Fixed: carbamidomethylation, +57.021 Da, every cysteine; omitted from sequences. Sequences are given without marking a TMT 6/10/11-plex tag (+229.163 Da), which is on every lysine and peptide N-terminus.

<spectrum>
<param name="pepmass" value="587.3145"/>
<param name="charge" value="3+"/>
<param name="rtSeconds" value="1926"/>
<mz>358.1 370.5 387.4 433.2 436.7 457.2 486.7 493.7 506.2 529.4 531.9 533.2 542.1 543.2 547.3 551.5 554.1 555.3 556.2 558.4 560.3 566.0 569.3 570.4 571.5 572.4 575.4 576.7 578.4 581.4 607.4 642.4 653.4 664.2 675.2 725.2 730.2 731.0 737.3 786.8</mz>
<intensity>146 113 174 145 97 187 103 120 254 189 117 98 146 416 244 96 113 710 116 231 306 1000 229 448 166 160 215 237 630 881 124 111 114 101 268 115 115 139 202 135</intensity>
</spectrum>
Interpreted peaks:
| m/z | ion |
|---|---|
| 433.2 | y2 +GK |
| 547.3 | y3 +N |
| 675.2 | y4 +Q |
| 457.2 | b2 +LN |
| 725.2 | b4 +MH |
| 436.7 | b5^2 +M[+15.9949] |
| 493.7 | b6^2 +N |
| 543.2 | b7^2 +V |
| 607.4 | b8^2 +Q |
| 664.2 | b9^2 +N |
| 560.3 | a3 |
| 581.4 | precursor-18^3 |
Putative IDs:
1. LNMHM[+15.9949]NVQNGK	0.70
2. LNM[+15.9949]HMNVQNGK	0.25
The peaks do not settle the modification site.
Source protein: Amyloid-beta precursor protein (APP, P05067)
Residues: 41-51

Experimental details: The sample was obtained from Homo sapiens. The digest was prepared with trypsin. Acquisition details: instrument Orbitrap Fusion, fragmentation CID. Fragment m/z values are accurate only to about 0.5.